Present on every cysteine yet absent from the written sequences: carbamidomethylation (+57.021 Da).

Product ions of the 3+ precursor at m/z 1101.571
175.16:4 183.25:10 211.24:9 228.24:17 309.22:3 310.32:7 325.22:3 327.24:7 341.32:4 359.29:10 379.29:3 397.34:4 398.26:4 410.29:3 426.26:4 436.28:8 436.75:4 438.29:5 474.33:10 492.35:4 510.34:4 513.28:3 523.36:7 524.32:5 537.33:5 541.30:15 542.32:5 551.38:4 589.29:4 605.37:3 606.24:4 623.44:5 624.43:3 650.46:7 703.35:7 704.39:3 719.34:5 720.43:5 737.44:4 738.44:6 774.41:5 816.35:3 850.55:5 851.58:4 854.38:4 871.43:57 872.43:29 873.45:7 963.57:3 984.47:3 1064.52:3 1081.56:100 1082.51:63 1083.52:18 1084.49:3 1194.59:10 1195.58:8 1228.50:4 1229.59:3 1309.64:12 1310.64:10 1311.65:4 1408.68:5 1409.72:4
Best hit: LNIPIVSLLDTNCDPTQVDIPIPANDDAIR - 99%
Modified residues: only the fixed ones; Molecular formula: C143H236N38O49S; Theoretical neutral mass: 3301.6864 Da; Share of listed intensity explained: 72%; Backbone bonds with an ion: 19 of 29; From protein: Small ribosomal subunit protein uS2 (rpsB, Q116Q2); Residues whose order the peaks leave open: L1-N2, I3-P4, D10-Q17, A28-I29
Peak assignments:
1081.56 y(10)+
1082.51 y(10)+ isotope
871.43 y(8)+
872.43 y(8)+ isotope
228.24 b(2)+
541.30 y(10)++
1309.64 y(12)+
1310.64 y(12)+ isotope
359.29 y(3)+
474.33 y(4)+
1194.59 y(11)+
436.28 y(8)++
1195.58 y(11)+ isotope
650.46 b(6)+
703.35 y(6)+
523.36 a(5)+
774.41 y(7)+
1408.68 y(13)+
850.55 b(8)+
438.29 b(4)+
589.29 y(5)+
737.44 b(7)+
854.38 y(8)-NH3+
175.16 y(1)+
1409.72 y(13)+ isotope
551.38 b(5)+
410.29 a(4)+
1064.52 y(10)-NH3+
704.39 y(6)+ isotope
963.57 b(9)+
984.47 y(9)+

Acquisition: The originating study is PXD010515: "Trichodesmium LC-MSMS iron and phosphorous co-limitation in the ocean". The sample under study is from Trichodesmium erythraeum IMS101. The peptides result from digestion with trypsin. For these measurements the instrument was Orbitrap Fusion. Low-resolution MS/MS; allow 0.5 m/z on fragment masses.